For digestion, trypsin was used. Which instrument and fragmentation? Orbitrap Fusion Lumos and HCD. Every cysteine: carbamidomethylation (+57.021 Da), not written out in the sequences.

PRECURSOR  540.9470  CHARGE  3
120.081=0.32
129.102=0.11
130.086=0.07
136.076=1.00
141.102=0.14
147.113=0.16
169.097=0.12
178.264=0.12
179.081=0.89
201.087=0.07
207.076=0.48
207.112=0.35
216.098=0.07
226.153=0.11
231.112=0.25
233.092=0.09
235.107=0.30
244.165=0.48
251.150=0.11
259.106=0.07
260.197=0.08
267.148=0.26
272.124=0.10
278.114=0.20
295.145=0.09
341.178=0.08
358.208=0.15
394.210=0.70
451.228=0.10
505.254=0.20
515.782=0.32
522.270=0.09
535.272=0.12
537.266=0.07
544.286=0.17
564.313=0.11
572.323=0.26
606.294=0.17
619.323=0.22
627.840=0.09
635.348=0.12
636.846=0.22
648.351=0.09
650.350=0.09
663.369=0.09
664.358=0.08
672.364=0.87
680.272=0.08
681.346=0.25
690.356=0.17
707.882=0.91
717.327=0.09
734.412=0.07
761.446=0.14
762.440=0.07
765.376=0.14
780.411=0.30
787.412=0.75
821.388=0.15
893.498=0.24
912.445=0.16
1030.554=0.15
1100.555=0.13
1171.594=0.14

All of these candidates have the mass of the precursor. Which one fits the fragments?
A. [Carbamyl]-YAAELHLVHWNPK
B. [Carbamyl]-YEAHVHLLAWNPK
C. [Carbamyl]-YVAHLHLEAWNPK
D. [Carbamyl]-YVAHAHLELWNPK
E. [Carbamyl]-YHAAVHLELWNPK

[Carbamyl]-YAAELHLVHWNPK, option A. b and y ions matched in the spectrum: 16 for A, 6 for B, 6 for C, 6 for D and 6 for E.

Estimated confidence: probable, 85%
Identified fragments:
immonium Y: 136.076
y12^2: 707.882
a1: 179.081
y11^2: 672.364
b1: 207.076
y2: 244.165
y8^2: 515.782
y6: 780.411
y9^2: 572.323
y5: 681.346
y7: 893.498
y10^2: 636.846
b2: 278.114
y4: 544.286
y1: 147.113
y3: 358.208
y8: 1030.554
p-17^3: 535.272
y1-18: 129.102
y2-18: 226.153
internal LH: 251.150
internal AELH: 451.228
internal AAE: 272.124
y10-18^2: 627.840
y5^2: 341.178
internal AE: 201.087
y1-17: 130.086